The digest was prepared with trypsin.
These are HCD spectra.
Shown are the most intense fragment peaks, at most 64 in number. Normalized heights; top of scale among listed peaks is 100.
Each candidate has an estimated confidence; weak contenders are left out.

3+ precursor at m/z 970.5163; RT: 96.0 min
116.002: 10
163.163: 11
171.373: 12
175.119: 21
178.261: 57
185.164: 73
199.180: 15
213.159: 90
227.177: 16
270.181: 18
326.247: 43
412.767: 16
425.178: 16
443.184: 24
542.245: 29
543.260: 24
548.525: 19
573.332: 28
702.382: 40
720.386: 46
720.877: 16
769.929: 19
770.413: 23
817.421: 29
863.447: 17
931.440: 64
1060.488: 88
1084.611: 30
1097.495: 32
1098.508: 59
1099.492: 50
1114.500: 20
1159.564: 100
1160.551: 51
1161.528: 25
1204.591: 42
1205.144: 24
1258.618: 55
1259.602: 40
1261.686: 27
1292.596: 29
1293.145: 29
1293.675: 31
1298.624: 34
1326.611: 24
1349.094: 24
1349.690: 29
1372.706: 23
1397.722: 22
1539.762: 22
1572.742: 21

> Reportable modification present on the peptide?
Yes (oxidation on M7).

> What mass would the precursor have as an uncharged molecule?
Evaluating 3 × (m/z − 1.00728) gives 2908.527 Da.

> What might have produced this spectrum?
LVIIENM[Oxidation]VRPEEVLVVENDEGEIVR, confident

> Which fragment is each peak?
175.119,y1
573.332,y5
702.382,y6
817.421,y7
931.440,y8
1060.488,y9
1159.564,y10
1258.618,y11
213.159,b2
326.247,b3
1084.611,b9
720.386,b12++
769.929,b13++
1293.675,b11-NH3
185.164,a2
199.180,int. II-CO
227.177,int. II

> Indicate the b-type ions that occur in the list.
b2, b3, b9, b12 and b13.

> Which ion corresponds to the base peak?
The peak at m/z 1159.564 comes from y10, that is, the last 10 residues (VENDEGEIVR), charge 1+.

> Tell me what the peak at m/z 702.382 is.
m/z 702.382 is due to y6, that is, the last 6 residues (EGEIVR), charge 1+.